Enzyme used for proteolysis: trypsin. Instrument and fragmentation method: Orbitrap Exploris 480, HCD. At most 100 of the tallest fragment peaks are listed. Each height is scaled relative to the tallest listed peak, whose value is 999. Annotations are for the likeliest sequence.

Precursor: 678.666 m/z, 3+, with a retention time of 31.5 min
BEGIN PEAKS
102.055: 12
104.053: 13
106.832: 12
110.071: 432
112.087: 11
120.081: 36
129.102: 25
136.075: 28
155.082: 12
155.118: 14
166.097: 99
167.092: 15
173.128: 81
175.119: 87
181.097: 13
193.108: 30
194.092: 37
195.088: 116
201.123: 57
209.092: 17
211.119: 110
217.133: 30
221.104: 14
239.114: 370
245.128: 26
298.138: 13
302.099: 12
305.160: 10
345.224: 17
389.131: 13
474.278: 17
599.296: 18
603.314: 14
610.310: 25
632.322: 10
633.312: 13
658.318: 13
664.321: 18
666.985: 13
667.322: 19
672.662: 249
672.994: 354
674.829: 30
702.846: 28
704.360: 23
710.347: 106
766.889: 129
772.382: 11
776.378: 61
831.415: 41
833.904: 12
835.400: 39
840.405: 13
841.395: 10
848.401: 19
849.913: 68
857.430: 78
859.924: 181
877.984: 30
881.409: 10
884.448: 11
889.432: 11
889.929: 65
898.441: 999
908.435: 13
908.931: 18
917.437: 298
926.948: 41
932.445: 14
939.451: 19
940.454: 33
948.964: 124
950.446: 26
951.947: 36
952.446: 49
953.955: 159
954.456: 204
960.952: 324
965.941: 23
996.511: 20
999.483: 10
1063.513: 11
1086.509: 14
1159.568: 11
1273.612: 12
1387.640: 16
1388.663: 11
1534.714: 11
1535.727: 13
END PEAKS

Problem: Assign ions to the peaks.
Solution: 102.055 imm E | 104.053 imm M | 112.087 imm R-NH3 | 173.128 a2 | 175.119 y1 | 201.123 b2 | 298.138 b3-H2O | 302.099 int(DGE) | 345.224 y3 | 389.131 int(SDGE) | 603.314 y5 | 610.310 y10++ | 672.662 p-H2O+++ | 672.994 p-NH3+++ | 674.829 y11++ | 704.360 y6 | 710.347 y12++ | 766.889 y13++ | 831.415 y14++ | 835.400 y7 | 859.924 y15++ | 908.435 y16-H2O++ | 908.931 y16-NH3++ | 917.437 y16++ | 951.947 y17-H2O++ | 952.446 y17-NH3++ | 954.456 b9-NH3 | 960.952 y17++ | 1063.513 y9

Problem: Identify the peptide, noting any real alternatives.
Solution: LSDGELAERLDMTEEAVR, secure

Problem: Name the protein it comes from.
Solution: Transcriptional regulator, AsnC family (Amuc_1770, B2UMN2), residues 16 to 33.

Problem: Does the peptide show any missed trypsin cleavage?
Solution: Yes, 1: after R9.